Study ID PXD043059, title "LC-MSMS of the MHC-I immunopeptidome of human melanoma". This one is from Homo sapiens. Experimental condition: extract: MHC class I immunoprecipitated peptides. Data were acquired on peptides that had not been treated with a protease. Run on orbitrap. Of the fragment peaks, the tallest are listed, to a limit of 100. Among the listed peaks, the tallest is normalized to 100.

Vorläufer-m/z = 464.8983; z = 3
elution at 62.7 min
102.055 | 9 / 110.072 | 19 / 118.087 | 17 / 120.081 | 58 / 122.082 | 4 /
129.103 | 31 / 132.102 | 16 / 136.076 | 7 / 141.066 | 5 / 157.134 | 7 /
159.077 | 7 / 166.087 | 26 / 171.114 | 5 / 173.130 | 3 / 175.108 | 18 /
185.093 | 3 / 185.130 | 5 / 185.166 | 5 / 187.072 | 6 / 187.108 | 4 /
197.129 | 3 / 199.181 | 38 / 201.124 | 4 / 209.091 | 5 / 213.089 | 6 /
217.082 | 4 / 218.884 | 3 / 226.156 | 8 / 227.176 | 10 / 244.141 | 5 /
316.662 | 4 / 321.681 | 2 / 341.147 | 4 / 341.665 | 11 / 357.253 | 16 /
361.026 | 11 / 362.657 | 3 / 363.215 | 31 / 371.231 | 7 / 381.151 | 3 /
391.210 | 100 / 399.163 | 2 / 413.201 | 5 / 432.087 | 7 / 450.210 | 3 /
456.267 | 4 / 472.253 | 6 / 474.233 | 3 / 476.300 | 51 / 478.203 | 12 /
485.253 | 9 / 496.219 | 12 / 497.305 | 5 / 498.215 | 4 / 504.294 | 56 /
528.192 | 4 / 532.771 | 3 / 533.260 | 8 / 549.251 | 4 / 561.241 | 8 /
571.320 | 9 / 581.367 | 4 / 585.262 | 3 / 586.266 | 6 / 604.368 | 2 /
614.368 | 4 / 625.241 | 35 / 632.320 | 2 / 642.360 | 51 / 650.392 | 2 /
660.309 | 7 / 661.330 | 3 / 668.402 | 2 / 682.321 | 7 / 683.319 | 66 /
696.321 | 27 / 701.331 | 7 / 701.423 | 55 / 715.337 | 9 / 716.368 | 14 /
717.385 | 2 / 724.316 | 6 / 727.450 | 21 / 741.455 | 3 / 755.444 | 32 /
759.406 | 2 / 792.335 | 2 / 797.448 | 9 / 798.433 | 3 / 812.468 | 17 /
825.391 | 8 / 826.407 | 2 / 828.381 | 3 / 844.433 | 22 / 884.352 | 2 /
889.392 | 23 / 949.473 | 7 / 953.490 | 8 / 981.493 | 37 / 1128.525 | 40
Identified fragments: b3 at 391.210, immonium F at 120.081, b4 at 504.294, a4 at 476.300, b9 at 1128.525, b8 at 981.493, internal PDQHM[+15.9949] at 625.241, a3 at 363.215, y1 at 166.087, y7 at 889.392, b7 at 844.433, immonium H at 110.072, b6 at 716.368, internal PDQH at 478.203, y4-CH4SO at 485.253, y7-CH4SO at 825.391, b2 at 244.141, y4 at 549.251, internal DQHM[+15.9949] at 528.192, internal PDQ at 341.147, internal DQH at 381.151, y6 at 792.335
Proposed sequence: RSFIPDQHM[+15.9949]VF
Estimated confidence: confident, 99%
Modified residues: oxidation on M9
Chemical formula: C63H93N17O17S
Calculated monoisotopic mass: 1391.6656 Da
Explained intensity: 43%
Bonds covered: 9 of 10
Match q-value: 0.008
Protein's organism: Homo sapiens
Observed mass: 1391.673 Da